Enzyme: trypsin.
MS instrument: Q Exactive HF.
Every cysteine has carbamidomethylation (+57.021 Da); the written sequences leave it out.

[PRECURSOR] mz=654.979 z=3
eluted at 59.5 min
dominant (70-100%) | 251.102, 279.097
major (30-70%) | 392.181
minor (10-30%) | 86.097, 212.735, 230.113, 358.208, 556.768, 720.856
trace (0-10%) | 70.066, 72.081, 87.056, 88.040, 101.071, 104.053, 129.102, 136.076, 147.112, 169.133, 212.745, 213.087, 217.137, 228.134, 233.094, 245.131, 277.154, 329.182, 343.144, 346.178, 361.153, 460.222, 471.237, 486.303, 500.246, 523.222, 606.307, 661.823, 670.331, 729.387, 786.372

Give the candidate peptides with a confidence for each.
1. DYLMTQVGNPDGADKPNK (confidence 99%)

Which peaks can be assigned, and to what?
147.112 y1; 358.208 y3; 486.303 y4; 729.387 y7; 471.237 y9^2+; 556.768 y11^2+; 606.307 y12^2+; 670.331 y13^2+; 720.856 y14^2+; 786.372 y15^2+; 279.097 b2; 392.181 b3; 523.222 b4; 129.102 y1-H2O; 661.823 y13-NH3^2+; 88.040 a1; 251.102 a2; 213.087 internal PD; 217.137 internal LM-CO; 228.134 internal QV; 230.113 internal TQ; 233.094 internal MT; 245.131 internal LM; 277.154 internal YL; 329.182 internal TQV; 343.144 internal MTQ-H2O; 346.178 internal LMT; 361.153 internal MTQ; 460.222 internal MTQV; 70.066 imm. P; 72.081 imm. V; 86.097 imm. L/I; 87.056 imm. N; 101.071 imm. Q; 104.053 imm. M; 136.076 imm. Y

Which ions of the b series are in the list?
b2, b3 and b4.

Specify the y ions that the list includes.
y1, y3, y4, y7, y9, y11, y12, y13, y14 and y15.